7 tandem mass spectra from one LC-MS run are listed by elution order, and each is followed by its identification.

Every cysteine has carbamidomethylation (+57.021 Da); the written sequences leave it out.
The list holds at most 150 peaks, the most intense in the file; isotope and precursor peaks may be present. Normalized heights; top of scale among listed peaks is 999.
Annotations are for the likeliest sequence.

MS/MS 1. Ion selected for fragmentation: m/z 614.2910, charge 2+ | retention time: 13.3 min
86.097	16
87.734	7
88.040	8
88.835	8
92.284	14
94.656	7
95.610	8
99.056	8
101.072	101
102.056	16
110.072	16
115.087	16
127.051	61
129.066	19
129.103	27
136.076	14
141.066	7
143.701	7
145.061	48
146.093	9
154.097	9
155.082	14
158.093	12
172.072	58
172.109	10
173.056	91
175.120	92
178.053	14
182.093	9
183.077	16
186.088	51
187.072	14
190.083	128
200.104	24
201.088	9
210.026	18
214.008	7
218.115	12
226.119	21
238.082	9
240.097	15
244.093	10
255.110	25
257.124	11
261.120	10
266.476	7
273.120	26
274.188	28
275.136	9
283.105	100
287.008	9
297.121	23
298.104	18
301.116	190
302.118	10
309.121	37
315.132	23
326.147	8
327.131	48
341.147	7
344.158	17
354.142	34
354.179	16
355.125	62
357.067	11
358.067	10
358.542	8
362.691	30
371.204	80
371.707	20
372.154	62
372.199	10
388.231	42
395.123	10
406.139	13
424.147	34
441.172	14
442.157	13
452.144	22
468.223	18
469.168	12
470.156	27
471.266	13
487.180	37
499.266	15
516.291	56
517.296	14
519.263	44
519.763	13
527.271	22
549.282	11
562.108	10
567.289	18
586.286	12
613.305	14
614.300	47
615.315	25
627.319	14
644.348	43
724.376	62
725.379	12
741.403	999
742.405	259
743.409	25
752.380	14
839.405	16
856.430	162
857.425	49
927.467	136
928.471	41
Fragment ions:
y1 +R: 175.120
y2 +V: 274.188
y3 +N: 388.231
y4 +Q: 516.291
y5 +Q: 644.348
y6 +P: 741.403
y6²⁺: 371.204
y7 +D: 856.430
y8 +A: 927.467
b2 +N[Deamidated]G: 173.056
b3 +Q: 301.116
b4 +A: 372.154
b5 +D: 487.180
y1-NH3: 158.093
y4-NH3: 499.266
y5-NH3: 627.319
y6-NH3: 724.376
y6-NH3²⁺: 362.691
y7-NH3: 839.405
y9-H2O²⁺: 519.263
b3-H2O: 283.105
b4-H2O: 354.142
b4-NH3: 355.125
b5-H2O: 469.168
b5-NH3: 470.156
a1: 88.040
a2: 145.061
a3: 273.120
a4: 344.158
int(QA-CO): 172.109
int(GQ): 186.088
int(AD): 187.072
int(QA): 200.104
int(PQ): 226.119
int(QQ): 257.124
int(QAD): 315.132
int(DPQ): 341.147
int(PQQ): 354.179
int(PQQN): 468.223
int(PQQNV): 567.289
Q immonium: 101.072
b3 iso1: 302.118
y6²⁺ iso1: 371.707
y4 iso1: 517.296
y9-H2O²⁺ iso1: 519.763
y6-NH3 iso1: 725.379
y6 iso1: 742.405
y6 iso2: 743.409
y8 iso1: 928.471
Likeliest peptide: N[Deamidated]GQADPQQNVR (prob. 98%)

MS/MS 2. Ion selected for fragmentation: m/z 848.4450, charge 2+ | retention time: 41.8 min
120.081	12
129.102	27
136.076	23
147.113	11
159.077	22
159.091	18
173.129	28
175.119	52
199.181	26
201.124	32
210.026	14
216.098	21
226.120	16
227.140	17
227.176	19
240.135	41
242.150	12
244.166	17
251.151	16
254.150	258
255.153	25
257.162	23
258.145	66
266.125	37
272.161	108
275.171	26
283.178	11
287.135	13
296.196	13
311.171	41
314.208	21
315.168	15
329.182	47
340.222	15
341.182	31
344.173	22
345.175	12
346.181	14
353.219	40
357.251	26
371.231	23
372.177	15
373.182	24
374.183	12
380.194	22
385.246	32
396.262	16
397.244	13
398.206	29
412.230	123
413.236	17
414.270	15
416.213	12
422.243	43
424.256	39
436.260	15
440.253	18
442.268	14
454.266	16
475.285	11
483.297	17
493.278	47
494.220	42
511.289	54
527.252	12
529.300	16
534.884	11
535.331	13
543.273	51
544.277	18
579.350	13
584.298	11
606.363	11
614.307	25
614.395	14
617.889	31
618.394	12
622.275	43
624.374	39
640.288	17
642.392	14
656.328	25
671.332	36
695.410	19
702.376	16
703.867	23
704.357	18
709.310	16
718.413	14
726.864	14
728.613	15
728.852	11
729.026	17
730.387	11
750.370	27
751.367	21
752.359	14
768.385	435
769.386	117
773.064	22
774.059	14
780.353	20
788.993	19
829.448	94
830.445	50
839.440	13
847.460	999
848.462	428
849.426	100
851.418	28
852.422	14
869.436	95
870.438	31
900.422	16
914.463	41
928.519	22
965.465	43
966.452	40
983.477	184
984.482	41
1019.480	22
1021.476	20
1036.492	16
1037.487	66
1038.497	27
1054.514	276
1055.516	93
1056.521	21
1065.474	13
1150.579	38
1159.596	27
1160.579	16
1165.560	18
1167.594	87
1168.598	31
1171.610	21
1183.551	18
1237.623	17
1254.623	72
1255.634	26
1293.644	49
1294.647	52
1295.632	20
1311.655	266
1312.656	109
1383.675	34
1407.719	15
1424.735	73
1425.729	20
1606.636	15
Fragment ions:
y1 +K: 147.113
y2 +Q: 275.171
y3 +H: 412.230
y4 +M: 543.273
y5 +A: 614.307
y6 +G: 671.332
y7 +P: 768.385
y8 +T: 869.436
y9 +N: 983.477
y10 +A: 1054.514
y11 +L: 1167.594
y11²⁺: 584.298
y12 +S: 1254.623
y13 +G: 1311.655
y13²⁺: 656.328
y14 +L: 1424.735
b2 +AS: 159.077
b3 +I: 272.161
b4 +L: 385.246
b5 +G: 442.268
b6 +S: 529.300
b7 +L: 642.392
b10 +ANT: 928.519
y1-H2O: 129.102
y2-H2O: 257.162
y2-NH3: 258.145
y8-H2O: 851.418
y9-H2O: 965.465
y9-NH3: 966.452
y10-H2O: 1036.492
y10-NH3: 1037.487
y11-NH3: 1150.579
y12-NH3: 1237.623
y13-H2O: 1293.644
y14-NH3: 1407.719
y14-H2O²⁺: 703.867
y14-NH3²⁺: 704.357
b3-H2O: 254.150
b5-H2O: 424.256
b6-H2O: 511.289
b7-H2O: 624.374
b8-H2O: 695.410
a3: 244.166
a4: 357.251
a5: 414.270
p-H2O²⁺: 839.440
int(SI-CO): 173.129
int(IL-CO): 199.181
int(SI): 201.124
int(NT): 216.098
int(PGA): 226.120
int(IL): 227.176
int(HQ): 266.125
int(ANT): 287.135
int(SIL-H2O): 296.196
int(SIL): 314.208
int(GSLA): 329.182
int(SILG): 371.231
int(PGAMH): 494.220
int(PGAMHQ): 622.275
b3-H2O iso1: 255.153
y3 iso1: 413.236
y4 iso1: 544.277
y7 iso1: 769.386
y8-H2O iso1: 852.422
y8 iso1: 870.438
y9 iso1: 984.482
y10-NH3 iso1: 1038.497
y10 iso1: 1055.516
y10 iso2: 1056.521
y11 iso1: 1168.598
y12 iso1: 1255.634
y13-H2O iso1: 1294.647
y13 iso1: 1312.656
y14 iso1: 1425.729
Likeliest peptide: ASILGSLANTPGAMHQK (prob. 99%)

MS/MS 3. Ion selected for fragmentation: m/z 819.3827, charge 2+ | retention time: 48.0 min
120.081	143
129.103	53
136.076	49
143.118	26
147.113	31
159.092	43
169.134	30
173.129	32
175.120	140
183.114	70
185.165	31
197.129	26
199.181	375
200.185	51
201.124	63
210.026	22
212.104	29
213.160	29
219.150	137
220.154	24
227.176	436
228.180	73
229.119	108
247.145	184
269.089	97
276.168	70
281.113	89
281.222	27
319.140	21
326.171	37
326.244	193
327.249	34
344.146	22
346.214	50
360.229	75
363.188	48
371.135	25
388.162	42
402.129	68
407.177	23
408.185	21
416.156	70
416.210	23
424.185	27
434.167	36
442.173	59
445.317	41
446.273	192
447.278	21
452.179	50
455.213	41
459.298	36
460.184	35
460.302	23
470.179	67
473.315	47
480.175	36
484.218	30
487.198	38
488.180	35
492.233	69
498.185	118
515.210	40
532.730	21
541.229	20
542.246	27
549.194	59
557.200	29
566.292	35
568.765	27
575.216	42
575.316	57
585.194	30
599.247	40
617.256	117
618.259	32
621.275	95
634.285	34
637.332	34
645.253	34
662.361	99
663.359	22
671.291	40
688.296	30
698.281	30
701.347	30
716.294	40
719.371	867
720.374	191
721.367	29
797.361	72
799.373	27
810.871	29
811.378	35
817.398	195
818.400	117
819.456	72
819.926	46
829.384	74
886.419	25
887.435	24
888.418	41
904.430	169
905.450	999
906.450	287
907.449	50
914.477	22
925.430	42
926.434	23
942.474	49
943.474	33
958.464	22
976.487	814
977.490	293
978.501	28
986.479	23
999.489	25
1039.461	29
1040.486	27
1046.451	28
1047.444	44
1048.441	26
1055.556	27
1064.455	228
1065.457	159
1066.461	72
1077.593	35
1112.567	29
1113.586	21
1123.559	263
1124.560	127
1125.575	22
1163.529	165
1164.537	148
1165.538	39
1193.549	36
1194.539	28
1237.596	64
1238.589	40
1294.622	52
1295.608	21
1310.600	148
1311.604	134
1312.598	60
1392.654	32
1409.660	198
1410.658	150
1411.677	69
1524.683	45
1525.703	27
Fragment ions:
y1 +R: 175.120
y2 +T: 276.168
y4 +GL: 446.273
y5 +E: 575.316
y7 +GS: 719.371
y8 +W: 905.450
y9 +A: 976.487
y10 +F: 1123.559
y11 +N: 1237.596
y12 +G: 1294.622
y13 +S[Formyl]: 1409.660
y14 +D: 1524.683
b2 +LD: 229.119
b3 +S[Formyl]: 344.146
b5 +GN: 515.210
y8-H2O: 887.435
y8-NH3: 888.418
b5-NH3: 498.185
b6-NH3: 645.253
b7-NH3: 716.294
a2: 201.124
p-NH3²⁺: 810.871
int(GNF): 319.140
int(DS[Formyl]GN): 402.129
int(S[Formyl]GNF): 434.167
int(WGSE): 460.184
F immonium: 120.081
W immonium: 159.092
y4 iso1: 447.278
y7 iso1: 720.374
p-NH3²⁺ iso1: 811.378
y8 iso1: 906.450
y8 iso2: 907.449
y9 iso1: 977.490
y9 iso2: 978.501
y10 iso1: 1124.560
y11 iso1: 1238.589
y13 iso1: 1410.658
Likeliest peptide: LDS[Formyl]GNFAWGSEGLTR (prob. 90%)

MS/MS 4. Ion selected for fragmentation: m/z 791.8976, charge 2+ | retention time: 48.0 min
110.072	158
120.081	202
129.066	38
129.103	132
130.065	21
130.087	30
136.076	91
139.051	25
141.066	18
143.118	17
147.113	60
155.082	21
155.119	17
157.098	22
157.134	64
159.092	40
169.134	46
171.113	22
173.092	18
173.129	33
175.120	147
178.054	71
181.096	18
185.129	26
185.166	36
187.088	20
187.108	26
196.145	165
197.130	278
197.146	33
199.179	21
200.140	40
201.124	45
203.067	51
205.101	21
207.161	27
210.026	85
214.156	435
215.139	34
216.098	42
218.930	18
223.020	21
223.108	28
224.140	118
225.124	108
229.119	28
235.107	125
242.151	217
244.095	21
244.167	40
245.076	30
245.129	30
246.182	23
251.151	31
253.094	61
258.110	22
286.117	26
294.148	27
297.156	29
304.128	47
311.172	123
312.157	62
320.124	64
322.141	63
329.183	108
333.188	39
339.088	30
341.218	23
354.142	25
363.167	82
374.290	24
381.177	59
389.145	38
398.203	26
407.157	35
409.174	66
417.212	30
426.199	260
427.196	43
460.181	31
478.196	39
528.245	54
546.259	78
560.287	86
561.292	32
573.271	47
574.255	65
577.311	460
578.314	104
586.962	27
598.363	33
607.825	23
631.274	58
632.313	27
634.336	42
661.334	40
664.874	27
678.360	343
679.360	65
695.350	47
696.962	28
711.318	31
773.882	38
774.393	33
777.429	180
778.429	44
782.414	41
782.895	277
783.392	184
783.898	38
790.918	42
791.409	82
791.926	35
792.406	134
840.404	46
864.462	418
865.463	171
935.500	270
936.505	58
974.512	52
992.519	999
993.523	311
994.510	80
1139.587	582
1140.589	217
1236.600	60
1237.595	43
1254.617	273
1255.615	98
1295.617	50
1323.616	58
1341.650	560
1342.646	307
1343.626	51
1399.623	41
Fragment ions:
y1 +R: 175.120
y3 +AS: 333.188
y5 +PF: 577.311
y6 +T: 678.360
y7 +V: 777.429
y8 +S: 864.462
y9 +A: 935.500
y10 +G: 992.519
y11 +F: 1139.587
y12 +N[Deamidated]: 1254.617
y13 +S: 1341.650
b2 +QL: 242.151
b3 +S: 329.183
y2-NH3: 245.129
y5-NH3: 560.287
y6-NH3: 661.334
y10-H2O: 974.512
y12-H2O: 1236.600
b2-H2O: 224.140
b2-NH3: 225.124
b3-H2O: 311.172
b3-NH3: 312.157
b4-H2O: 426.199
b5-H2O: 573.271
b5-NH3: 574.255
b6-NH3: 631.274
a2: 214.156
p-H2O²⁺: 782.895
int(GA): 129.066
int(LS-CO): 173.129
int(SV): 187.108
int(LS): 201.124
int(SN[Deamidated]): 203.067
int(GAS): 216.098
int(N[Deamidated]FG): 320.124
int(FGAS): 363.167
int(SN[Deamidated]FG): 407.157
int(TPFA): 417.212
F immonium: 120.081
y5-NH3 iso1: 561.292
y5 iso1: 578.314
y6 iso1: 679.360
y7 iso1: 778.429
p-H2O²⁺ iso1: 783.392
p-H2O²⁺ iso2: 783.898
y8 iso1: 865.463
y9 iso1: 936.505
y10 iso1: 993.523
y11 iso1: 1140.589
y12-H2O iso1: 1237.595
y12 iso1: 1255.615
y13 iso1: 1342.646
Likeliest peptide: QLSN[Deamidated]FGASVTPFASR (prob. 90%)

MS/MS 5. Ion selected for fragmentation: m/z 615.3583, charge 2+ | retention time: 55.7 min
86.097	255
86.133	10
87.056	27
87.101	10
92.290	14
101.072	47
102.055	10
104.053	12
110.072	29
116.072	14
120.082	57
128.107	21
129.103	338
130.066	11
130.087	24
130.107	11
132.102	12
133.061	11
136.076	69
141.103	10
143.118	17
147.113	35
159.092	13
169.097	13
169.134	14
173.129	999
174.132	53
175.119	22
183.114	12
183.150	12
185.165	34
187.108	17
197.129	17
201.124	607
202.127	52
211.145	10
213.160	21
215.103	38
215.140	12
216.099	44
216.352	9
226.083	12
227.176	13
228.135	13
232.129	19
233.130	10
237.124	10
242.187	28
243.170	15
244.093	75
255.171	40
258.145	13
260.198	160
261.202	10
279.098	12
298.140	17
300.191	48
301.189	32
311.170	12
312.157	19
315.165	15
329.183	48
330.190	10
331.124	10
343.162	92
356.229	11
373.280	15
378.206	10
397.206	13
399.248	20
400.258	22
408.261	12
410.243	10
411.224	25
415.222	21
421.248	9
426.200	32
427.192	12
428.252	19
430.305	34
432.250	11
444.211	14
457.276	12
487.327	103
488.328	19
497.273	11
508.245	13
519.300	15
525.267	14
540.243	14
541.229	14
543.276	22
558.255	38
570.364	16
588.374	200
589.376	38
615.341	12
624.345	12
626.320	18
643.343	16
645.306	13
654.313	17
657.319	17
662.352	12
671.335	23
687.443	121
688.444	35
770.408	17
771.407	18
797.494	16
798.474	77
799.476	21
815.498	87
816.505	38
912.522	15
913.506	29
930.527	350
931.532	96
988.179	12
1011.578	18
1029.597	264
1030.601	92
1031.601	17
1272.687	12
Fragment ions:
y1 +L: 132.102
y2 +K: 260.198
y3 +L: 373.280
y4 +G: 430.305
y5 +G: 487.327
y6 +T: 588.374
y7 +V: 687.443
y8 +Q: 815.498
y9 +D: 930.527
y10 +V: 1029.597
b2 +SL: 201.124
b3 +V: 300.191
b4 +D: 415.222
b5 +Q: 543.276
y2-H2O: 242.187
y2-NH3: 243.170
y6-H2O: 570.364
y8-H2O: 797.494
y8-NH3: 798.474
y8-H2O²⁺: 399.248
y9-H2O: 912.522
y9-NH3: 913.506
y10-H2O: 1011.578
b2-H2O: 183.114
b4-H2O: 397.206
b5-H2O: 525.267
b6-H2O: 624.345
a2: 173.129
int(LV-CO): 185.165
int(VD-CO): 187.108
int(LV): 213.160
int(VD): 215.103
int(TGG): 216.099
int(QV): 228.135
int(DQ): 244.093
int(VTG): 258.145
int(QVT-H2O): 311.170
int(VTGG): 315.165
int(QVT): 329.183
int(VDQ): 343.162
int(GGLK): 356.229
int(DQVT): 444.211
L/I immonium: 86.097
Q immonium: 101.072
L/I immonium iso1: 87.101
a2 iso1: 174.132
b2 iso1: 202.127
y2 iso1: 261.202
y5 iso1: 488.328
y6 iso1: 589.376
y7 iso1: 688.444
y8-NH3 iso1: 799.476
y8 iso1: 816.505
y9 iso1: 931.532
y10 iso1: 1030.601
y10 iso2: 1031.601
Likeliest peptide: SLVDQVTGGLKL (prob. 99%)

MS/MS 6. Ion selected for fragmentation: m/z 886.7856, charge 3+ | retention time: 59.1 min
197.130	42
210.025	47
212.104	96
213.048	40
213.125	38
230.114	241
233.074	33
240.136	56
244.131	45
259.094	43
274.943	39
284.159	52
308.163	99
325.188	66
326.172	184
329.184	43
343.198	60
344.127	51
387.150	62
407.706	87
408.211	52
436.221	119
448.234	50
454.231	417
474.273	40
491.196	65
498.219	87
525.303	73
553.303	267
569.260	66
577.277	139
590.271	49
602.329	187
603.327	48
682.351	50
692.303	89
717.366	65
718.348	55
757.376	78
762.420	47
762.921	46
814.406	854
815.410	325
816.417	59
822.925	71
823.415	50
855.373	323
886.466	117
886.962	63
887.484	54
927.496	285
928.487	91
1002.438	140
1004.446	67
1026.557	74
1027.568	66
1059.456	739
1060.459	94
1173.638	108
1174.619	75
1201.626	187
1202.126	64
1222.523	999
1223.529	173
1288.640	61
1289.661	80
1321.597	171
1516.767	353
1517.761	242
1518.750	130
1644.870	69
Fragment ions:
y4: 474.273
y5 +Q: 602.329
y6 +D: 717.366
y7 +P: 814.406
y7²⁺: 407.706
y8 +L: 927.496
y9 +V: 1026.557
y10 +F: 1173.638
y11 +D: 1288.640
y13 +PM: 1516.767
y14 +K: 1644.870
y14²⁺: 822.925
b3-H2O: 240.136
int(VGS): 244.131
int(LPD): 326.172
int(SLQ): 329.184
int(PMD): 344.127
int(LPDQ): 454.231
int(PMDF): 491.196
int(PMDFV): 590.271
y7²⁺ iso1: 408.211
y5 iso1: 603.327
y7 iso1: 815.410
y7 iso2: 816.417
y9 iso1: 1027.568
y13 iso1: 1517.761
Likeliest peptide: SAVGSLQEEIKPMDFVLPDQAIDR (prob. 90%)

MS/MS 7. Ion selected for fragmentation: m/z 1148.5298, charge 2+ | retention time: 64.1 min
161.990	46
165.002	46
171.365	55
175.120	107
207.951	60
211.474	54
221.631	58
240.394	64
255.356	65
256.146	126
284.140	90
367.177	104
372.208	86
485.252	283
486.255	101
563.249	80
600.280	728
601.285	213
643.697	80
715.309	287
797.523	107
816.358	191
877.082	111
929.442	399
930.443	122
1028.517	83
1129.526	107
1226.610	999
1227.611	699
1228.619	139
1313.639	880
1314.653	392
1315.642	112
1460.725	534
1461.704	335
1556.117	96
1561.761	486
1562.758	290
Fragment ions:
y1 +R: 175.120
y3 +YF: 485.252
y4 +D: 600.280
y5 +N[Deamidated]: 715.309
y6 +T: 816.358
y7 +L: 929.442
y8 +V: 1028.517
y10 +PT: 1226.610
y11 +S: 1313.639
y12 +F: 1460.725
y13 +T: 1561.761
int(PW-CO): 256.146
int(PW): 284.140
y3 iso1: 486.255
y4 iso1: 601.285
y7 iso1: 930.443
y10 iso1: 1227.611
y10 iso2: 1228.619
y11 iso1: 1314.653
y13 iso1: 1562.758
Likeliest peptide: SGYSGPWTFSPTVLTN[Deamidated]DYFR (prob. 99%)

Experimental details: Sample organism: Fusarium graminearum. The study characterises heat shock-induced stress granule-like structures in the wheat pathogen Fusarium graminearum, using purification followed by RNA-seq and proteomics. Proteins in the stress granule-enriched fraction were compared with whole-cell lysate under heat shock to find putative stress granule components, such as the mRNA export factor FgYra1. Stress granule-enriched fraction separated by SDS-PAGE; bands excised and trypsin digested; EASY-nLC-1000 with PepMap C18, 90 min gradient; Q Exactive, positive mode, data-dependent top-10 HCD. Conditions of this sample: extract: stress granule-enriched fraction. The peptides result from digestion with trypsin. The instrument in this experiment was Q Exactive.